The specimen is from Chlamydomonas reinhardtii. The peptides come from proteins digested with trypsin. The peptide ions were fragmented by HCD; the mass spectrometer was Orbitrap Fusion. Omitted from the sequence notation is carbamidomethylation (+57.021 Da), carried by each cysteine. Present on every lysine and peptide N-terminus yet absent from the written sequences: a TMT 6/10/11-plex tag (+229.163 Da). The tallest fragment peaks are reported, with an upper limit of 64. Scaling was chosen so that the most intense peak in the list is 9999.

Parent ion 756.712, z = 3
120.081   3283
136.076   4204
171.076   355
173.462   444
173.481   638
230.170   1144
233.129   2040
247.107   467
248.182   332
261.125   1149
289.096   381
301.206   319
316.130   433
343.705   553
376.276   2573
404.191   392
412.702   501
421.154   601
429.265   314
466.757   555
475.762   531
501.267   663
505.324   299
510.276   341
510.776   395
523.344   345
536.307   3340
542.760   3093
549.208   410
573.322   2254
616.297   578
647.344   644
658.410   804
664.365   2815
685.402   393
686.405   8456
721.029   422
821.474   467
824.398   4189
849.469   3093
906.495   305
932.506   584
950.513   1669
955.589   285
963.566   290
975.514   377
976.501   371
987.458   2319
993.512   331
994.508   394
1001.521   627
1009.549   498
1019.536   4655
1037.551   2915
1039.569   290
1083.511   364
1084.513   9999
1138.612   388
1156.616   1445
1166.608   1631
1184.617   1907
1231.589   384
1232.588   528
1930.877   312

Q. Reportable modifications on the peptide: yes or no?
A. No, none.

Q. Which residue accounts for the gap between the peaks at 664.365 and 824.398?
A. Difference 160.033, in line with cysteine (C) with carbamidomethylation (residue mass 160.031).

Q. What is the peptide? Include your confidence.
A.
#1 AQSGLYTSFPYCQCK - confident, 99%

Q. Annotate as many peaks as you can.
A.
376.276	y1 +K
536.307	y2 +C
664.365	y3 +Q
824.398	y4 +C
412.702	y4^2
987.458	y5 +Y
1084.513	y6 +P
542.760	y6^2
1231.589	y7 +F
616.297	y7^2
301.206	b1 +A
429.265	b2 +Q
573.322	b4 +SG
686.405	b5 +L
849.469	b6 +Y
950.513	b7 +T
1037.551	b8 +S
1184.617	b9 +F
647.344	y3-17
404.191	y4-17^2
932.506	b7-18
1019.536	b8-18
1166.608	b9-18
658.410	a5
821.474	a6
1009.549	a8
1156.616	a9
233.129	int. PY-28
261.125	int. PY
289.096	int. CQ
421.154	int. PYC
120.081	immonium F
136.076	immonium Y
230.170	cleaved tag
1232.588	y7 M+1

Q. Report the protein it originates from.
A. Pherophorin-C2 protein (Q3HTK5), residues 21 to 35; it is shared, with other genes numbering 2.

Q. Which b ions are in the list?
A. b1, b2, b4, b5, b6, b7, b8 and b9.

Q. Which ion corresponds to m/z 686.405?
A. mz=686.405; ion=b5; description=the first 5 residues (AQSGL), charge 1+

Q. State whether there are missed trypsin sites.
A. No.